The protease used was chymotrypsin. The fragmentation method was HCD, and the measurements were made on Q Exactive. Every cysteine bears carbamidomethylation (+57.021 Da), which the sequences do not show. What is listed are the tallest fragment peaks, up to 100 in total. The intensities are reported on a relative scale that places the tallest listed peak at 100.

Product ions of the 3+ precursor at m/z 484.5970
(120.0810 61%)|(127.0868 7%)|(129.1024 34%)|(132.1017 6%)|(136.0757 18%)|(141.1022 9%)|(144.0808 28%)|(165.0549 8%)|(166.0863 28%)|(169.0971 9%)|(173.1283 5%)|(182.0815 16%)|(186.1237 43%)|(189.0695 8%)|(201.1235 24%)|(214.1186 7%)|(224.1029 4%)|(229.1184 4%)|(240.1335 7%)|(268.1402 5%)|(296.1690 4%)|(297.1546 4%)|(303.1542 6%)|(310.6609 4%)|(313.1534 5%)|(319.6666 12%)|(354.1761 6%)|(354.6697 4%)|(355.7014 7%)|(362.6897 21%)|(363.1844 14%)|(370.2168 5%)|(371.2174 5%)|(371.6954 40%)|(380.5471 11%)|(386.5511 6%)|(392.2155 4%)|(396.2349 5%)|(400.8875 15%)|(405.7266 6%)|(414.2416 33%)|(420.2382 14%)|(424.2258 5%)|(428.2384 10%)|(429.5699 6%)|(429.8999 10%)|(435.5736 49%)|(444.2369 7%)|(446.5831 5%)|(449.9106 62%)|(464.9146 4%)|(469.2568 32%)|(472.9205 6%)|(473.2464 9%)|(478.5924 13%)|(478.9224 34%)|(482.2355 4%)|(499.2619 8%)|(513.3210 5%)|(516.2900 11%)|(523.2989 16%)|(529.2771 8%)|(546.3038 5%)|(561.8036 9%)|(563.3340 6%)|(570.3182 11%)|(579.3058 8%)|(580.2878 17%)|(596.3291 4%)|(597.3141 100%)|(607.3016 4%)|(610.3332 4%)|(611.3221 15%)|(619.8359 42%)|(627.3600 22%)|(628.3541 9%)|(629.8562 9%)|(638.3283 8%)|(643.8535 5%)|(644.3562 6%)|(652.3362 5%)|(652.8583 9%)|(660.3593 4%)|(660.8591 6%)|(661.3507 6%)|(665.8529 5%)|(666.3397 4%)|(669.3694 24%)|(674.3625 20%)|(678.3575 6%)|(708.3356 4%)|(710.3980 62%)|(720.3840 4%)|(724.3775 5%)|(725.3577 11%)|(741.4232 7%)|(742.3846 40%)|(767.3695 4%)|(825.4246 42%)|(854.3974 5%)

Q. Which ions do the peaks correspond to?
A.
166.09	y1
313.15	y2
469.26	y3
597.31	y4
710.40	y5
355.70	y5++
825.42	y6
619.84	y9++
669.37	y10++
446.58	y10+++
214.12	b2
370.22	b3
499.26	b4
627.36	b5
742.38	b6
371.70	b6++
428.24	b7++
570.32	b9++
643.85	b10++
579.31	y4-H2O
580.29	y4-NH3
611.32	y9-NH3++
660.36	y10-H2O++
660.86	y10-NH3++
482.24	b4-NH3
610.33	b5-NH3
724.38	b6-H2O
725.36	b6-NH3
362.69	b6-H2O++
363.18	b6-NH3++
561.80	b9-NH3++
186.12	a2
478.59	precursor-H2O+++
478.92	precursor-NH3+++
201.12	int(DI-CO)
229.12	int(DI)
120.08	immonium F
644.36	b10++ iso1

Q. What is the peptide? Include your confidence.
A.
* NVREKDIQRFF, probability 0.99